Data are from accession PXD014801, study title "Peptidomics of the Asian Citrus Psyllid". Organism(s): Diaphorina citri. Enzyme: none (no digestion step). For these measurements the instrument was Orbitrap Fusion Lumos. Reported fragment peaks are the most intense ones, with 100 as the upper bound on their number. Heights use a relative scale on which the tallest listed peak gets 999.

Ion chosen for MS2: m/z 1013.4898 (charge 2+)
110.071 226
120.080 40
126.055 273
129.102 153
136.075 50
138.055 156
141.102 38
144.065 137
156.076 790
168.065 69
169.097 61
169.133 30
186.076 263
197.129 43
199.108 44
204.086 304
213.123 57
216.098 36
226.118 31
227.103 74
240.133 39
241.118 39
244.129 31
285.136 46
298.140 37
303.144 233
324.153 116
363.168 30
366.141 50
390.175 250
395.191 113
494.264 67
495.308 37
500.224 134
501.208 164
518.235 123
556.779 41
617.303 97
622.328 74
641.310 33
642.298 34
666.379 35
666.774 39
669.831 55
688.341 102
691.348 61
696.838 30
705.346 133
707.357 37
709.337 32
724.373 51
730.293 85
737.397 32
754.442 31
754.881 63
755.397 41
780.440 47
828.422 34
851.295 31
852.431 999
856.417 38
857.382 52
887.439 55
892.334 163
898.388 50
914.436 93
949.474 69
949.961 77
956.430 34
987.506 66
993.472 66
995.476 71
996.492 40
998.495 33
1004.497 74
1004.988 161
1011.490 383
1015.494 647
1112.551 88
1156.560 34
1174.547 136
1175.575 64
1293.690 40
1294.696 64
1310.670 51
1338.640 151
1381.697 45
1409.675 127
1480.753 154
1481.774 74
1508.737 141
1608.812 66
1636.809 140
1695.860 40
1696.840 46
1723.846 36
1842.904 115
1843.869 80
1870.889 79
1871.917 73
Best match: GAPIRGNADYPPEAVQSFH [99%]
Modified residues: none
Formula: C90H132N26O28
Monoisotopic mass: 2024.9704 Da
Precursor mass error: -2.7 ppm
Cleavages seen: 14 of 18
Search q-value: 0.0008
Precursor neutral mass: 2024.965 Da
Residues the ladder does not order: G1-A2, I4-R5, G6-N7, P12-E13
Annotation: H immonium (110.071); F immonium (120.080); Y immonium (136.075); int AP-CO (141.102); y1 (156.076); int AP (169.097); int PE-CO (199.108); int QS (216.098); b3 (226.118); int PE (227.103); y2-H2O (285.136); int PEA (298.140); y2 (303.144); int PPE (324.153); int QSF (363.168); y3 (390.175); int PPEA (395.191); int PPEAV (494.264); b5 (495.308); y4-H2O (500.224); y4-NH3 (501.208); y4 (518.235); b11(2+) (556.779); y5 (617.303); b7 (666.379); b13(2+) (669.831); y6 (688.341); b14-NH3(2+) (696.838); b14(2+) (705.346); b8 (737.397); b15(2+) (754.881); b9 (852.431); y8 (914.436); y17(2+) (949.474); a10 (987.506); y9-H2O (993.472); precursor-H2O(2+) (1004.497); precursor-NH3(2+) (1004.988); y9 (1011.490); b10 (1015.494); b11 (1112.551); y10-H2O (1156.560); y10 (1174.547); b13 (1338.640); b14 (1409.675); a15 (1480.753); b15 (1508.737); a16 (1608.812); b16 (1636.809); b17 (1723.846); a18 (1842.904); b18 (1870.889)